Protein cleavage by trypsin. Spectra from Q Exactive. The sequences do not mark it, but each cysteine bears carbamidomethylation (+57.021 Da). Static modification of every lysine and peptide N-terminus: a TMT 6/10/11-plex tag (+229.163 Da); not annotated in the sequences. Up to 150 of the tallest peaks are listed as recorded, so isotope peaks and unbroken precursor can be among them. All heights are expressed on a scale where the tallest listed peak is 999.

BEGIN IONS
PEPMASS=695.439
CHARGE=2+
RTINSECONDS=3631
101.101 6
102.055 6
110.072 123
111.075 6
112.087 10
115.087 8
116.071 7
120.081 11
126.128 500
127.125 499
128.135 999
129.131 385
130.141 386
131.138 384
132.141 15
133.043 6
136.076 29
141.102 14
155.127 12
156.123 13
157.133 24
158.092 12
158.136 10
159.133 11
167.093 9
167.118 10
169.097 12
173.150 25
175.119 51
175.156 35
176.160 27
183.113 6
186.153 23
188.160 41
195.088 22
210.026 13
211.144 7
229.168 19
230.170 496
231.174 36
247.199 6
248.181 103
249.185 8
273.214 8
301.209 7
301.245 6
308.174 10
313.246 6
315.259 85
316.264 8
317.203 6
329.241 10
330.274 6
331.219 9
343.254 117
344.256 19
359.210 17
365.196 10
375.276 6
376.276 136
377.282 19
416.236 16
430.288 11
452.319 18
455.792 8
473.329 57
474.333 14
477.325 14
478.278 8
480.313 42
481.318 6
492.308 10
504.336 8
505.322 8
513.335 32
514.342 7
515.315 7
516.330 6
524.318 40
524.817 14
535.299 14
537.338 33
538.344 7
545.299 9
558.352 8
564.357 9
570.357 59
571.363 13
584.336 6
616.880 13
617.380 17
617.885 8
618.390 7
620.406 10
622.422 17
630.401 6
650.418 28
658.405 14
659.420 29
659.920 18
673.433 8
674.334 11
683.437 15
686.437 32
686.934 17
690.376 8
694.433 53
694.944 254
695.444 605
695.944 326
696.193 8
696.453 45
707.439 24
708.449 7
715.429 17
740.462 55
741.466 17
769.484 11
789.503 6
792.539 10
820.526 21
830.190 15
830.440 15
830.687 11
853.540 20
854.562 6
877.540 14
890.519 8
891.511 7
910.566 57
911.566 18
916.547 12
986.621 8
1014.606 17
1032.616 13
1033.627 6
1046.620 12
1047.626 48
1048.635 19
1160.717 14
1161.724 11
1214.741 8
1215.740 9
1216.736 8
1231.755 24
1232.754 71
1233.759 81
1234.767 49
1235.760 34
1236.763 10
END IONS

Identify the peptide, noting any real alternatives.
1) LHGLGLGHK [99%]

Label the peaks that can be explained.
tag reporter (128.135); precursor 2+ (695.444); tag reporter (126.128); tag reporter (127.125); tag ion (230.170); tag reporter (130.141); tag reporter (129.131); tag reporter (131.138); precursor 2+ isotope (695.944); y1 (376.276); immonium H (110.072); b1 (343.254); a1 (315.259); y3 (570.357); y7 (910.566); y5 (740.462); y8 (1047.626); precursor 2+ 2nd isotope (696.453); b2 (480.313); y8 2+ (524.318); tag ion isotope (231.174); b3 (537.338); y2 (513.335); precursor-H2O 2+ (686.437); b4 (650.418); b5 (707.439); b6 (820.526); y6 (853.540); y1 isotope (377.282); y8 isotope (1048.635); b1 isotope (344.256); y7 isotope (911.566); a2 (452.319); precursor-H2O 2+ isotope (686.934); b8 (1014.606); a4 (622.422); y5 isotope (741.466); y4 (683.437); tag reporter isotope (132.141); y8 2+ isotope (524.817); b7 (877.540); y3 isotope (571.363); int. HGLG (365.196); int. HGL (308.174); a1 isotope (316.264); y7 2+ (455.792); b3 isotope (538.344); y2 isotope (514.342); b5 isotope (708.449); b2 isotope (481.318); immonium H isotope (111.075)

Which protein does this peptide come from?
Kininogen-2 (KNG2, P01045), residues 436 to 444 (not unique: other genes encoding it, 1).

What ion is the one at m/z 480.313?
The peak at m/z 480.313 is the ion b2, which here means the first 2 residues (LH), charge 1+.

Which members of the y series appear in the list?
y1, y2, y3, y4, y5, y6, y7 and y8.

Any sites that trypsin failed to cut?
Zero.